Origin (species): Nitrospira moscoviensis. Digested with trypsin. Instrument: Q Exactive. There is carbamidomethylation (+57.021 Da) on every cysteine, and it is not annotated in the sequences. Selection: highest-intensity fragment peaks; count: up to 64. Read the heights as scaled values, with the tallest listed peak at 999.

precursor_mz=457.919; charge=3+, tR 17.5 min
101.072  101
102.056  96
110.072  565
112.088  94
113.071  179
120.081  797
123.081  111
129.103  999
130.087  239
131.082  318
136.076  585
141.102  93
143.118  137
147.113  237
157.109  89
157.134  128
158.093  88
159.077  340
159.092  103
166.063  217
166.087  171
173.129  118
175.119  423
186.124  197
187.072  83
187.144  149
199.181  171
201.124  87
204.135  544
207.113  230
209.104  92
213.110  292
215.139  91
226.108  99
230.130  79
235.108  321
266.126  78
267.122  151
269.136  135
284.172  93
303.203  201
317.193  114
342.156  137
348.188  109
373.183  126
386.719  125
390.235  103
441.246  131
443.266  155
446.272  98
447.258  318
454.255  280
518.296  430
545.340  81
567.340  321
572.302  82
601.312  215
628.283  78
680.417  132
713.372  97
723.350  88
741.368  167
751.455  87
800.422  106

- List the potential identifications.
  GTFGHAGLIAGSVGK, very high

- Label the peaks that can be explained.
  imm(H) at 110.072, imm(F) at 120.081, y1-H2O+ at 129.103, y1-NH3+ at 130.087, a2+ at 131.082, y1+ at 147.113, b2+ at 159.077, y2-H2O+ at 186.124, y2+ at 204.135, internal GHA at 266.126, y3+ at 303.203, internal FGH at 342.156, y4+ at 390.235, y5+ at 447.258, y6+ at 518.296, b7+ at 628.283, a8+ at 713.372, b8+ at 741.368

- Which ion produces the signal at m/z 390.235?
  The peak at m/z 390.235 is assigned to y4+, which represents the last 4 residues (SVGK), charge 1+.

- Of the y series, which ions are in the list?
  y1, y2, y3, y4, y5 and y6.